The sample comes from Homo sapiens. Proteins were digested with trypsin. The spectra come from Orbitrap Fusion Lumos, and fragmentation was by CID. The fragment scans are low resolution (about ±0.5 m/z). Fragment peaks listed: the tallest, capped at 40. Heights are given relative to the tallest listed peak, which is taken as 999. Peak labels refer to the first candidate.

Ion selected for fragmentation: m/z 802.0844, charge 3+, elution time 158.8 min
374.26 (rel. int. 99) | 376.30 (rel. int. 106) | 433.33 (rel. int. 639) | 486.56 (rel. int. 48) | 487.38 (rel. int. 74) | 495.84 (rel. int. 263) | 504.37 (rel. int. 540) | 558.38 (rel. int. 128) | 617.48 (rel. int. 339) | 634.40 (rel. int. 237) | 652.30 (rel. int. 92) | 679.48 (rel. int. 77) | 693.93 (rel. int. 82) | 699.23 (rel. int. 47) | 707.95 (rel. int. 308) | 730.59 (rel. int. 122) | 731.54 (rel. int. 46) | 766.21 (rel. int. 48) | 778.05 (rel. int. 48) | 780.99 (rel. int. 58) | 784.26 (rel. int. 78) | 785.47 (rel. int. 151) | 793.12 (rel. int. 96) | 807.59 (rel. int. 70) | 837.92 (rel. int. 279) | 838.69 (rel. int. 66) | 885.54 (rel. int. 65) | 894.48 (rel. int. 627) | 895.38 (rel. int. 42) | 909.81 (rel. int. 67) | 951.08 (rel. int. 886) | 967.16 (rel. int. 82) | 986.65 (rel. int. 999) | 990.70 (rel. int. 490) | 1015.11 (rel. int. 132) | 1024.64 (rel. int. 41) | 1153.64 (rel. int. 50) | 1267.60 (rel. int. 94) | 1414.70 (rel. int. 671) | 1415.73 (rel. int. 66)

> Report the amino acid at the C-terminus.
That is lysine (K).

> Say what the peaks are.
376.30 y1
433.33 y2
504.37 y3
617.48 y4
730.59 y5
990.70 y7
495.84 y7++
679.48 b4
807.59 b5
1024.64 b7
1153.64 b8
1267.60 b10
634.40 b10++
1414.70 b11
707.95 b11++
837.92 b13++
894.48 b14++
951.08 b15++
986.65 b16++
1015.11 b17++
487.38 y3-NH3
885.54 b14-H2O++
731.54 y5 isotope
1415.73 b11 isotope

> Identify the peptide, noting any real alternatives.
(tmt)-SQYAQGC(cam)EGGFPYLIAGK(tmt) (very strong)

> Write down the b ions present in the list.
b4, b5, b7, b8, b10, b11, b13, b14, b15, b16 and b17.

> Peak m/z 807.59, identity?
m/z 807.59 is due to b5, that is, the first 5 residues (SQYAQ), charge 1+.